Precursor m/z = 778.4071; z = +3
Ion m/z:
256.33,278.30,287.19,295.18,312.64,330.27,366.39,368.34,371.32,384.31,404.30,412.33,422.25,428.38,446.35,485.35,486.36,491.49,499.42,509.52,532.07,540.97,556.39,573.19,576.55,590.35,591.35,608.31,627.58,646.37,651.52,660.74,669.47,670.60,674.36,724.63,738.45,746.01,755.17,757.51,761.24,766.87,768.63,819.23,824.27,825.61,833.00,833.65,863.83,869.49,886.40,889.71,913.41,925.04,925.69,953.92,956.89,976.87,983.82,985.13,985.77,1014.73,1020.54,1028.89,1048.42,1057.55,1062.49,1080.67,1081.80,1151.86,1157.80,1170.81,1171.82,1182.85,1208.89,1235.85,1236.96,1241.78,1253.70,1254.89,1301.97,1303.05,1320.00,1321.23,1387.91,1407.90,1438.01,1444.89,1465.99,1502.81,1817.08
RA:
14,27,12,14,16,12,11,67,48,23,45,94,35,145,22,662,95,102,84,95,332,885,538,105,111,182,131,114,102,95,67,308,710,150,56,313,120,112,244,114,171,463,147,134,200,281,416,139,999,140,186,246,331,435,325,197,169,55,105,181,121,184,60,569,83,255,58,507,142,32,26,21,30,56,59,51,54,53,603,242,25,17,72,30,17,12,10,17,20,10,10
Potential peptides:
#1 (cam)-YGSGSVFMKPAAPGTGVIAGGPVR - 0.85
Matched intensity: 74%
Backbone bonds with an ion: 18 of 23
From protein: Small ribosomal subunit protein uS5 (rpsE, A6QJ75)
Position in protein: 89-112
Neutral mass: 2332.199 Da
Ion assignments: 278.30 [b2]; 371.32 [y3]; 404.30 [b4-H2O]; 422.25 [b4]; 428.38 [y4]; 485.35 [y5]; 486.36 [y5 13C]; 532.07 [y12-H2O 2+]; 540.97 [y12 2+]; 556.39 [y6]; 576.55 [y13 2+]; 590.35 [b6-H2O]; 608.31 [b6]; 627.58 [b12 2+]; 660.74 [y15 2+]; 669.47 [y7]; 670.60 [y7 13C]; 724.63 [y16 2+]; 746.01 [b15-H2O 2+]; 755.17 [b15 2+]; 768.63 [y8]; 825.61 [y9]; 833.00 [b17 2+]; 863.83 [y18 2+]; 886.40 [b8]; 889.71 [b18 2+]; 913.41 [y19 2+]; 925.04 [b19 2+]; 953.92 [b20 2+]; 956.89 [y20 2+]; 983.82 [y11]; 985.13 [y21 2+]; 1028.89 [y22 2+]; 1057.55 [y23 2+]; 1080.67 [y12]; 1081.80 [y12 13C]; 1151.86 [y13]; 1253.70 [b12]; 1254.89 [b12 13C]; 1320.00 [y15]

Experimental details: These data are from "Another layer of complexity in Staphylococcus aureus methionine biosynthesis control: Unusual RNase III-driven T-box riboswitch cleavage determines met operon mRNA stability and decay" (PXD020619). The origin of the sample is Staphylococcus aureus subsp. aureus str. Newman. Sample conditions: strain: Newman; material: cells; medium: chemically defined medium without methionine; treatment: methionine addition after methionine deprivation; dose: 10 mM methionine. The digest was prepared with trypsin. Expect fragment mass errors of up to 0.5 m/z.